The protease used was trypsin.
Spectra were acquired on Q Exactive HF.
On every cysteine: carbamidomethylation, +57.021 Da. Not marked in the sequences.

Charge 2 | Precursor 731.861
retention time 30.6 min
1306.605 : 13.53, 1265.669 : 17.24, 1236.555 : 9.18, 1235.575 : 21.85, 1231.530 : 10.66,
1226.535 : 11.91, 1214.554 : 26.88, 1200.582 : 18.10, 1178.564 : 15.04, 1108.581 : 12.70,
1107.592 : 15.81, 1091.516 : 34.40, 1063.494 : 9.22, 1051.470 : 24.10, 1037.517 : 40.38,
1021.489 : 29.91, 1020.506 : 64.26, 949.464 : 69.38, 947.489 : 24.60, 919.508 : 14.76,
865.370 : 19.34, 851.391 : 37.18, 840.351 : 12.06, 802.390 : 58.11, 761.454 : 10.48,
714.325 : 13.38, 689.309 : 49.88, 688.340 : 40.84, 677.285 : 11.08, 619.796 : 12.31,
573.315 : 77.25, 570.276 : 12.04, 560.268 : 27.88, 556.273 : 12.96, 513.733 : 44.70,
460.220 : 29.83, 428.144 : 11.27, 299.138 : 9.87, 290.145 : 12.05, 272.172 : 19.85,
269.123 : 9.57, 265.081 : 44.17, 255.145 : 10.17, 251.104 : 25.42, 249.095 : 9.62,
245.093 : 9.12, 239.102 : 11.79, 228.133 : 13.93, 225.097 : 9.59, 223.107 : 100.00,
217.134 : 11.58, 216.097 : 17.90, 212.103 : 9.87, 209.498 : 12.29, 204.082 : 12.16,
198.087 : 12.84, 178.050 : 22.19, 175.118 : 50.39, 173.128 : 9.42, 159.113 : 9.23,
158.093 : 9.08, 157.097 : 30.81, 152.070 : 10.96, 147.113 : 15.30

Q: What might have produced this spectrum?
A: GVAGSAAFLECQPR
Estimated confidence: 99%

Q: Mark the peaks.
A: y1 (175.118); y2 (272.172); y4 (560.268); y5 (689.309); y6 (802.390); y7 (949.464); y8 (1020.506); y9 (1091.516); y10 (1178.564); y11 (1235.575); y12 (1306.605); b2 (157.097); b3 (228.133); b11 (1063.494); y1-NH3 (158.093); y2-NH3 (255.145); int(AGS-H2O) (198.087); int(AGS) (216.097)